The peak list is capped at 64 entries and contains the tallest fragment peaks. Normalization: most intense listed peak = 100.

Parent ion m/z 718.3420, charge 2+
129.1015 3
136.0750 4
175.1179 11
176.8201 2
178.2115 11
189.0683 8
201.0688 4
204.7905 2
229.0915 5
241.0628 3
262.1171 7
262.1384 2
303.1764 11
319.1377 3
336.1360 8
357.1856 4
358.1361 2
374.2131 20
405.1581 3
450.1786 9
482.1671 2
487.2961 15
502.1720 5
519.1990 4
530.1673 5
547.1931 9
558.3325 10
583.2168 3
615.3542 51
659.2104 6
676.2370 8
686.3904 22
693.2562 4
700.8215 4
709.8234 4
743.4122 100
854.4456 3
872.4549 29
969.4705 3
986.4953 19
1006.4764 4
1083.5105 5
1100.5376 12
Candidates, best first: {"MGFNNEGAGALAQR": "99%"}
Modified residues: none; Formula: C59H94N20O20S; Theoretical neutral mass: 1434.6674 Da; Mass error: +1.4 ppm; Explained intensity: 85%; Bond coverage: 12 of 13; Protein match: Dihydroorotate dehydrogenase (quinone) (pyrD, A0QZY9); Protein positions: 118-131
Peak identities:
  175.1179 y1
  189.0683 b2
  229.0915 int(NN)
  262.1171 int(FN)
  303.1764 y2
  319.1377 int(GFN)
  336.1360 b3
  357.1856 y3-17
  358.1361 int(NNE)
  374.2131 y3
  450.1786 b4
  487.2961 y4
  547.1931 b5-17
  558.3325 y5
  615.3542 y6
  676.2370 b6-17
  686.3904 y7
  693.2562 b6
  709.8234 precursor-17^2
  743.4122 y8
  854.4456 y9-18
  872.4549 y9
  969.4705 y10-17
  986.4953 y10
  1083.5105 y11-17
  1100.5376 y11

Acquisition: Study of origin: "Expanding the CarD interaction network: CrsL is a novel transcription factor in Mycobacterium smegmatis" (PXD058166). The specimen is from Mycolicibacterium smegmatis. The peptides result from digestion with trypsin. Fragmentation by HCD; spectra measured on Orbitrap Fusion Lumos.